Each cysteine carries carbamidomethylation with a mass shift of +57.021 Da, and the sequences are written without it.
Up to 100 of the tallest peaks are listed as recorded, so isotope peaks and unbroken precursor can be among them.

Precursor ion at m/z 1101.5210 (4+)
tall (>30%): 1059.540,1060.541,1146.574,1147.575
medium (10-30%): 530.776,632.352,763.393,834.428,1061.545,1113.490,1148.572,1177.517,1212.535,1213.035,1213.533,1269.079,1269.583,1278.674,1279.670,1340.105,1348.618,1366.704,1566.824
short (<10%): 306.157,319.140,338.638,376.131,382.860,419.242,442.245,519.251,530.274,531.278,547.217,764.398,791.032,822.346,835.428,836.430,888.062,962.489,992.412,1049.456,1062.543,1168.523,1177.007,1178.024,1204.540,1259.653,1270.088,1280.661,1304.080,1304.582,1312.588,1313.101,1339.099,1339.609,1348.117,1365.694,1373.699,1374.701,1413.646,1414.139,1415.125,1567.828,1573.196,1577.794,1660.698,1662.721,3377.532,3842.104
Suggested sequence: STFSSYDRDQSGTVEGHELQQAISAMGFNLSPQAMNVIMR
Certainty: highly likely
PTMs: none | Chemical formula: C186H292N54O64S3 | Theoretical neutral mass: 4402.0417 Da | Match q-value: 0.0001 | Organism: Sparus aurata | Residues the ladder does not order: S1-E15, G16-E18, L19-Q21, G27-F28, N36-V37, M39-R40
Explained peaks:
ion	m/z
y2	306.157
int(GFN)	319.140
y3	419.242
y9++	530.274
y9++ isotope	530.776
y9++ 2nd isotope	531.278
y5	632.352
y6	763.393
y6 isotope	764.398
b15-NH3++	822.346
y7	834.428
y7 isotope	835.428
y7 2nd isotope	836.430
y8	962.489
b18++	992.412
y9	1059.540
y9 isotope	1060.541
y9 2nd isotope	1061.545
y9 3rd isotope	1062.543
y10	1146.574
y10 isotope	1147.575
y10 2nd isotope	1148.572
b21++	1177.007
b22++	1212.535
b22++ isotope	1213.035
b22++ 2nd isotope	1213.533
y11	1259.653
b23++	1269.079
b23++ isotope	1269.583
b23++ 2nd isotope	1270.088
b24-NH3++	1304.080
b24-NH3++ isotope	1304.582
b24++	1312.588
b24++ isotope	1313.101
b25-H2O++	1339.099
b25-H2O++ isotope	1339.609
b25-H2O++ 2nd isotope	1340.105
b25++	1348.117
b25++ isotope	1348.618
y12	1373.699
y12 isotope	1374.701
b26++	1413.646
b26++ isotope	1414.139
y14	1577.794
b15	1660.698

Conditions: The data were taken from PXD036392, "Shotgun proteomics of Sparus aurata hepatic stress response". The sample was sourced from Sparus aurata. Sample details: material: liver; trial: overcrowding; time: 54 days. The sample was digested using trypsin. The mass spectrometer used for acquisition was Q Exactive.